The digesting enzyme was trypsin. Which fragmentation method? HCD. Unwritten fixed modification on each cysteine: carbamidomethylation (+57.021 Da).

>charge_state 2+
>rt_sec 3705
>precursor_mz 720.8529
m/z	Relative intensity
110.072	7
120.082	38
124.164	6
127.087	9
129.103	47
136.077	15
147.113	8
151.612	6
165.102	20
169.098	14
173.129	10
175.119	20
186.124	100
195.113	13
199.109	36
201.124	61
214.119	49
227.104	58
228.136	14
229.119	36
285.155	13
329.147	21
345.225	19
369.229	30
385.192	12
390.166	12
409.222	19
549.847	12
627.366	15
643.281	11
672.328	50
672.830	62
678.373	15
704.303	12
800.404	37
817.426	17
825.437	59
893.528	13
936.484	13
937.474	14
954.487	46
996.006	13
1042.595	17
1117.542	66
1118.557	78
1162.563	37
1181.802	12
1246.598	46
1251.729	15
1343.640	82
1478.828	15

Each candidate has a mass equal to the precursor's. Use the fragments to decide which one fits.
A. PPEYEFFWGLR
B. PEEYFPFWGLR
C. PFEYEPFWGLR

PPEYEFFWGLR, listed as A.

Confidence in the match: 99%
Interpreted peaks:
* 120.08 = Imm-F
* 136.08 = Imm-Y
* 175.12 = y_1
* 195.11 = b_2
* 345.23 = y_3
* 390.17 = internal PEY
* 672.33 = y_10++
* 672.83 = y_10++ iso1
* 678.37 = y_5
* 825.44 = y_6
* 936.48 = y_7-H2O
* 937.47 = y_7-NH3
* 954.49 = y_7
* 1117.54 = y_8
* 1246.60 = y_9
* 1343.64 = y_10